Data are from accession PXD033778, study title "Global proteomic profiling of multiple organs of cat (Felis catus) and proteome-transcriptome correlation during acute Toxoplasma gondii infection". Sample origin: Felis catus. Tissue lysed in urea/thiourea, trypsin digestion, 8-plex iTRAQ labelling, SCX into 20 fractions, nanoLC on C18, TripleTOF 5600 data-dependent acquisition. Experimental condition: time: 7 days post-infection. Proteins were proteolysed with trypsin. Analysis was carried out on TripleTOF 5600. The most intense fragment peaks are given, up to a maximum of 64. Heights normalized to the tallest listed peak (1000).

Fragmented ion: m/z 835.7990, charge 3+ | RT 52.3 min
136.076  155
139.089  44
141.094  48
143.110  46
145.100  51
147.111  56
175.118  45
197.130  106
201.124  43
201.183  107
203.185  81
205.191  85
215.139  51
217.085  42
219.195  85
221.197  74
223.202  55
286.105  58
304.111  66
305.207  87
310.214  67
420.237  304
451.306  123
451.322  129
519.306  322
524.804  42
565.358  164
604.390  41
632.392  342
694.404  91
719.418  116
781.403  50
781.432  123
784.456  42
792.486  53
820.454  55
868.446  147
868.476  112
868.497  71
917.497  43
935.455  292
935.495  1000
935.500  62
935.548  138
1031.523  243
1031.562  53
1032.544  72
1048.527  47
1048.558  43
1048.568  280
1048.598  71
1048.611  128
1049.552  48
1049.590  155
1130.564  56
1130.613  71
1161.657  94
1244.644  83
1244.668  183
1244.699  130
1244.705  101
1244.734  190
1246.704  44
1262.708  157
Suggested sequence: (+304.21)-DVLSTDILTLVYSSENK(+304.21)
Confidence in the match: 99%
Modified residues: an iTRAQ 8-plex tag on the N-terminus and an iTRAQ 8-plex tag on K17
Molecular formula: C97[13C]14H185N25[15N]2O37
Intensity explained: 40%
Backbone bonds with an ion: 15 of 16
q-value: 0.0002
Source protein: Myosin VIIB (MYO7B, A0ABI7YG53)
Protein positions: 571-587
Taxon: Felis catus
Fragment ions: 451.322 [y1+], 565.358 [y2+], 694.404 [y3+], 781.432 [y4+], 868.476 [y5+], 1031.523 [y6+], 1130.613 [y7+], 420.237 [b1+], 519.306 [b2+], 632.392 [b3+], 719.418 [b4+], 935.500 [b6+], 1048.568 [b7+], 1161.657 [b8+], 1262.708 [b9+], 917.497 [b6-H2O+], 1244.705 [b9-H2O+], 604.390 [a3+], 304.111 [int. STD], 136.076 [immonium Y]